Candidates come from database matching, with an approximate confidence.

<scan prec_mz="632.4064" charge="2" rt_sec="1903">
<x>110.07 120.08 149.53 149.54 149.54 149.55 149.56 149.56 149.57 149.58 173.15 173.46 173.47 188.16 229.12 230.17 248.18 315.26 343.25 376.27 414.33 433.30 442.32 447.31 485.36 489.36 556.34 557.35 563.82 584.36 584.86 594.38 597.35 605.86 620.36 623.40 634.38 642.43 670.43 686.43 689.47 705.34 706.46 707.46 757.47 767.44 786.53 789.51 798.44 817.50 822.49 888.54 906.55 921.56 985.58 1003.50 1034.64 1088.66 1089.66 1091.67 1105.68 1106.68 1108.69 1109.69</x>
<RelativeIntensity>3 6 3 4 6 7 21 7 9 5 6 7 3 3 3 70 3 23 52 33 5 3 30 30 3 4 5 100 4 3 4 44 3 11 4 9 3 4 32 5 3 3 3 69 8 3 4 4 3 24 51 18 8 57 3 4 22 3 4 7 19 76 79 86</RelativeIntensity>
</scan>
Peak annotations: 120.08 F immonium, 229.12 DI internal, 230.17 whole tag, 315.26 a1, 343.25 b1, 376.27 y1, 414.33 a2, 442.32 b2, 447.31 y2, 557.35 b3, 594.38 y3, 623.40 prec-H2O 2+, 642.43 a4, 670.43 b4, 707.46 y4, 789.51 a5, 817.50 b5, 822.49 y5, 888.54 b6, 921.56 y6
Putative peptide: (tmt)-LVDIFAK(tmt) (very high)
Chemical formula: C55[13C]8H104N10[15N]2O14 | Precursor mass error: -1.7 ppm | Taxon: Chaetomium thermophilum | Measured neutral mass: 1262.798 Da | Residues the ladder does not order: none

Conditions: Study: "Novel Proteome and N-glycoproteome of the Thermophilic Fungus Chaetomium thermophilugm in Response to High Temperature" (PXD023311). This sample is of Thermochaetoides thermophila origin. Protease used: trypsin. The instrument was Q Exactive Plus, and the fragmentation method was HCD.